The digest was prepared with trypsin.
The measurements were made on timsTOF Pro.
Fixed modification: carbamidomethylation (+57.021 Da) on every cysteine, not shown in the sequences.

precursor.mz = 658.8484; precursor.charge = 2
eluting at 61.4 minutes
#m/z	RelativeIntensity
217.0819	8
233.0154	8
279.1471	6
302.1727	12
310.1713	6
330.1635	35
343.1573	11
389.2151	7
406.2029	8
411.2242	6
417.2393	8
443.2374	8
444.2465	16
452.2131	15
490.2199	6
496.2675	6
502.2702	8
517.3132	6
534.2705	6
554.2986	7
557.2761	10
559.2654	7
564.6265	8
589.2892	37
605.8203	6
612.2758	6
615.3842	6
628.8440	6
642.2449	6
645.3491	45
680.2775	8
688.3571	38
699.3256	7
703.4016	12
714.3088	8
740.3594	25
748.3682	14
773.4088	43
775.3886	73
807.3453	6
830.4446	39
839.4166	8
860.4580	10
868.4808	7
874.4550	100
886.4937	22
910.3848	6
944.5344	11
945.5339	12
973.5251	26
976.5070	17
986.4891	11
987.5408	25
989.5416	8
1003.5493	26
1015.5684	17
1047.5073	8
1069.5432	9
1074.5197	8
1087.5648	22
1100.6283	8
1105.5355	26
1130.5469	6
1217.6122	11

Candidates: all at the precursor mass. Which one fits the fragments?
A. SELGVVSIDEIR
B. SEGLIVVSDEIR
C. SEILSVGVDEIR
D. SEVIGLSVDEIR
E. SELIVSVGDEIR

Option E: SELIVSVGDEIR. Counting the matched b and y ions gives 6 for A, 3 for B, 7 for C, 3 for D and 9 for E.

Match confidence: 99%
Annotation: b2 (217.08), a3 (302.17), b3 (330.16), y3 (417.24), y5 (589.29), y6 (688.36), y7 (775.39), y8 (874.46), y9 (987.54), y10 (1100.63)